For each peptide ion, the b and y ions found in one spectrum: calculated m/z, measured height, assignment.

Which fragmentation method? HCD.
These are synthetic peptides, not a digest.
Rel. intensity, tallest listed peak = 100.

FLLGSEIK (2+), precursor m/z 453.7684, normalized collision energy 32
<peaks>
1) 147.11[8] <y1>
2) 260.20[22] <y2>
3) 261.16[24] <b2>
4) 389.24[3] <y3>
5) 476.27[8] <y4>
6) 533.29[42] <y5>
7) 646.38[100] <y6>
8) 759.46[19] <y7>
</peaks>

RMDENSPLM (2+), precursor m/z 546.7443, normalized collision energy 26
<peaks>
1) 150.06[45] <y1>
2) 263.14[3] <y2>
3) 360.20[35] <y3>
4) 367.15[11] <b6++>
5) 403.18[2] <b3>
6) 415.68[15] <b7++>
7) 447.23[6] <y4>
8) 472.22[4] <b8++>
9) 532.22[2] <b4>
10) 646.26[11] <b5>
11) 733.29[100] <b6>
12) 943.43[77] <b8>
</peaks>

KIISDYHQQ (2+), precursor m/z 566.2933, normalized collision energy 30
<peaks>
1) 147.08[96] <y1>
2) 242.19[18] <b2>
3) 275.14[23] <y2>
4) 355.27[16] <b3>
5) 412.19[53] <y3>
6) 429.23[7] <b7++>
7) 493.26[25] <b8++>
8) 557.33[11] <b5>
9) 575.26[30] <y4>
10) 720.39[4] <b6>
11) 777.32[46] <y6>
12) 857.45[30] <b7>
13) 890.40[100] <y7>
14) 985.51[5] <b8>
15) 1003.48[37] <y8>
</peaks>

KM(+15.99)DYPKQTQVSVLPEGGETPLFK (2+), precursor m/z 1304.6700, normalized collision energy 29
<peaks>
1) 294.18[6] <y2>
2) 391.16[9] <b3>
3) 504.32[58] <y4>
4) 554.23[18] <b4>
5) 605.37[15] <y5>
6) 734.41[3] <y6>
7) 779.38[9] <b6>
8) 791.43[6] <y7>
9) 848.45[18] <y8>
10) 907.43[3] <b7>
11) 977.49[3] <y9>
12) 1008.48[6] <b8>
13) 1028.06[18] <y19++>
14) 1053.01[9] <b19++>
15) 1074.55[100] <y10>
16) 1101.54[3] <b20++>
17) 1109.59[48] <y20++>
18) 1136.54[6] <b9>
19) 1158.08[9] <b21++>
20) 1167.10[15] <y21++>
21) 1187.63[36] <y11>
22) 1231.62[18] <b22++>
23) 1235.61[15] <b10>
24) 1240.62[18] <y22++>
25) 1286.70[12] <y12>
26) 1373.73[30] <y13>
27) 1421.71[12] <b12>
28) 1472.80[9] <y14>
29) 1534.79[36] <b13>
30) 1701.91[6] <y16>
</peaks>

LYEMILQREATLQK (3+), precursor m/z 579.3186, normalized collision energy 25
<peaks>
1) 147.11[2] <y1>
2) 275.17[2] <y2>
3) 277.15[14] <b2>
4) 406.20[4] <b3>
5) 487.27[3] <y8++>
6) 537.24[1] <b4>
7) 543.82[8] <y9++>
8) 600.36[9] <y10++>
9) 665.88[24] <y11++>
10) 730.40[100] <y12++>
11) 731.39[20] <b12++>
12) 811.93[33] <y13++>
</peaks>

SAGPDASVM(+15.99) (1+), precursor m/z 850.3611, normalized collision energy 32
<peaks>
1) 159.08[7] <b2>
2) 166.05[100] <y1>
3) 216.10[9] <b3>
4) 265.12[58] <y2>
5) 313.15[23] <b4>
6) 352.15[37] <y3>
7) 423.19[25] <y4>
8) 428.18[62] <b5>
9) 499.21[47] <b6>
10) 538.22[3] <y5>
11) 586.25[37] <b7>
12) 635.27[51] <y6>
13) 685.32[19] <b8>
14) 692.29[73] <y7>
15) 763.33[5] <y8>
</peaks>

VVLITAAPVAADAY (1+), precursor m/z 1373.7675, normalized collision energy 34
<peaks>
1) 182.08[7] <y1>
2) 199.14[68] <b2>
3) 253.12[11] <y2>
4) 312.23[100] <b3>
5) 368.15[5] <y3>
6) 425.31[15] <b4>
7) 439.18[3] <y4>
8) 510.22[8] <y5>
9) 526.36[11] <b5>
10) 597.40[21] <b6>
11) 609.29[1] <y6>
12) 668.43[12] <b7>
13) 706.34[49] <y7>
14) 765.49[3] <b8>
15) 777.38[7] <y8>
</peaks>

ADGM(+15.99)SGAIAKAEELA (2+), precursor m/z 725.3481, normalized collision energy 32
<peaks>
1) 187.07[27] <b2>
2) 203.14[79] <y2>
3) 244.09[100] <b3>
4) 391.13[53] <b4>
5) 478.16[13] <b5>
6) 535.18[18] <b6>
7) 559.76[11] <b12++>
8) 606.22[30] <b7>
9) 624.28[13] <b13++>
10) 660.36[48] <y6>
11) 719.30[33] <b8>
12) 731.39[77] <y7>
13) 790.34[29] <b9>
14) 844.48[40] <y8>
15) 915.51[22] <y9>
16) 972.54[43] <y10>
17) 989.47[19] <b11>
18) 1059.57[49] <y11>
19) 1118.51[31] <b12>
20) 1247.56[53] <b13>
</peaks>

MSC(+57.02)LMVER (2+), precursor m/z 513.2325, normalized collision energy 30
<peaks>
1) 175.12[18] <y1>
2) 219.08[19] <b2>
3) 304.16[11] <y2>
4) 379.11[12] <b3>
5) 403.23[30] <y3>
6) 404.20[13] <y6++>
7) 447.71[4] <y7++>
8) 492.19[6] <b4>
9) 534.27[85] <y4>
10) 647.35[75] <y5>
11) 807.39[89] <y6>
12) 894.42[100] <y7>
</peaks>

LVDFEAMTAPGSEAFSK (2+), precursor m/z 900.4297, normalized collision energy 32
<peaks>
1) 147.11[3] <y1>
2) 213.16[12] <b2>
3) 234.14[6] <y2>
4) 328.19[29] <b3>
5) 381.21[9] <y3>
6) 452.25[13] <y4>
7) 475.26[3] <b4>
8) 563.27[2] <y11++>
9) 581.29[4] <y5>
10) 604.30[5] <b5>
11) 668.33[5] <y6>
12) 675.33[7] <b6>
13) 725.35[5] <y7>
14) 806.38[1] <b7>
15) 822.40[100] <y8>
16) 893.44[30] <y9>
17) 994.48[29] <y10>
18) 1125.52[19] <y11>
19) 1196.56[20] <y12>
20) 1325.60[7] <y13>
21) 1472.67[2] <y14>
22) 1587.70[3] <y15>
</peaks>

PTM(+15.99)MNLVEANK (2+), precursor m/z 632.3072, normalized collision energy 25
<peaks>
1) 147.11[20] <y1>
2) 199.11[52] <b2>
3) 261.16[35] <y2>
4) 332.19[39] <y3>
5) 346.14[37] <b3>
6) 461.24[61] <y4>
7) 477.18[20] <b4>
8) 533.26[30] <y9++>
9) 560.30[46] <y5>
10) 583.78[67] <y10++>
11) 591.23[13] <b5>
12) 673.39[28] <y6>
13) 704.31[26] <b6>
14) 787.43[46] <y7>
15) 803.38[24] <b7>
16) 918.47[76] <y8>
17) 932.42[26] <b8>
18) 1003.46[15] <b9>
19) 1065.51[100] <y9>
20) 1117.50[11] <b10>
21) 1166.55[48] <y10>
</peaks>

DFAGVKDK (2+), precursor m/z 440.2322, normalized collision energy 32
<peaks>
1) 147.11[5] <y1>
2) 262.14[18] <y2>
3) 263.10[41] <b2>
4) 273.67[2] <y5++>
5) 309.18[10] <y6++>
6) 334.14[5] <b3>
7) 382.72[8] <y7++>
8) 390.23[25] <y3>
9) 391.16[5] <b4>
10) 489.30[8] <y4>
11) 546.32[57] <y5>
12) 617.36[100] <y6>
13) 733.35[3] <b7>
14) 764.43[2] <y7>
</peaks>